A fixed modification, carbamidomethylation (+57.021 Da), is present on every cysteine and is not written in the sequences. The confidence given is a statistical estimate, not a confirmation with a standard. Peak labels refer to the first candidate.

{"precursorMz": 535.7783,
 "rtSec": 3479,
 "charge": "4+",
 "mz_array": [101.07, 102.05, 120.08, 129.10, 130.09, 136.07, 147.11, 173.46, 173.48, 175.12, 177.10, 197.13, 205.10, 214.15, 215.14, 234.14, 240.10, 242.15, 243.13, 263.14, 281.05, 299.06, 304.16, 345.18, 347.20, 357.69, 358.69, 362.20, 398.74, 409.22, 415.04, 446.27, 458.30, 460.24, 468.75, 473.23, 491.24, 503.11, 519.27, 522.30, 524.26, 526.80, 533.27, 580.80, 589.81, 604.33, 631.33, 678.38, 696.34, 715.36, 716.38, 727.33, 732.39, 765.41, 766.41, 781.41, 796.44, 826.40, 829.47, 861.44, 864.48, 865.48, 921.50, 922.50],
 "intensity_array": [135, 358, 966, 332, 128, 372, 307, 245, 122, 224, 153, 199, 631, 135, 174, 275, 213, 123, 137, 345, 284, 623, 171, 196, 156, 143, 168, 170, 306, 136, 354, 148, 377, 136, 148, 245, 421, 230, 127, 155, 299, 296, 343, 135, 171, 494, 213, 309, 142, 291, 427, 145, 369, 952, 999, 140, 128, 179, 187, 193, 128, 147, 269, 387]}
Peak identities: 147.11 [y(1)+], 234.14 [y(2)+], 362.20 [y(3)+], 491.24 [y(4)+], 604.33 [y(5)+], 732.39 [y(6)+], 468.75 [b(8)++], 533.27 [b(9)++], 589.81 [b(10)++], 129.10 [y(1)-H2O+], 130.09 [y(1)-NH3+], 345.18 [y(3)-NH3+], 473.23 [y(4)-H2O+], 715.36 [y(6)-NH3+], 357.69 [y(6)-H2O++], 120.08 [b(2)-H2O++], 460.24 [b(8)-NH3++], 524.26 [b(9)-H2O++], 580.80 [b(10)-H2O++], 631.33 [b(11)-H2O++], 696.34 [b(12)-NH3++], 101.07 [a(1)+], 102.05 [E immonium]
Suggested sequence: QKHTQALEELTEQLEQSK, 99%
Mods: none
Calculated monoisotopic mass: 2139.0808 Da
Mass error: +1.5 ppm
From protein: Myosin-11-like isoform X1 (ROHU_015601, A0A498NNZ3)
Protein's organism: Labeo rohita
Measured neutral mass: 2139.084 Da
Order not fixed by the main ion series: Q1-E8, T11-E12
Looks chimeric with: FGVSGYPTLK (2+, m/z 534.79): 205.10 [b(2)+], 304.16 [b(3)+], 458.30 [y(4)+], 678.38 [y(6)+], 765.41 [y(7)+], 864.48 [y(8)+], 921.50 [y(9)+]

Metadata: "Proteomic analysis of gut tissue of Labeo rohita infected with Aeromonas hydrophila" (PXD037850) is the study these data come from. This sample is of Labeo rohita origin. Sample conditions: material: intestine tissue; treatment: vehicle (PBS injection); time: 48 hours post infection. Protease: trypsin. The spectra come from Orbitrap Fusion, and fragmentation was by HCD.